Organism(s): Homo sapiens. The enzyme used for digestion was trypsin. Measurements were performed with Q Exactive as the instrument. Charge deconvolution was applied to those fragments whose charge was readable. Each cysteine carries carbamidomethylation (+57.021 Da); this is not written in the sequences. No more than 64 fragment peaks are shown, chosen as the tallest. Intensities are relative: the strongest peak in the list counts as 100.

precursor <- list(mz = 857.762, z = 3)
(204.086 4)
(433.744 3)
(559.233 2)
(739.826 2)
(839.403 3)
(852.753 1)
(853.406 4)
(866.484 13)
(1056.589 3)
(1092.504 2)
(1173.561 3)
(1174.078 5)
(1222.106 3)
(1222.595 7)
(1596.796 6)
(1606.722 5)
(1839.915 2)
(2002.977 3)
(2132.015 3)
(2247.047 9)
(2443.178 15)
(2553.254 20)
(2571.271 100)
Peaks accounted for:
866.484 y8
433.744 y8^2+
1839.915 y16
2002.977 y17
2132.015 y18
2247.047 y19
1173.561 y20^2+
2443.178 y21
739.826 b12^2+
1606.722 b13
853.406 b14^2+
2571.271 p
Best hit: KPVDEYKDCHLAQVPSHTVVAR with a sodium ion in place of a proton (+21.982 Da); the site is not settled, probability 40%; or another sequence or form, probability 60%
Precursor neutral mass: 2570.264 Da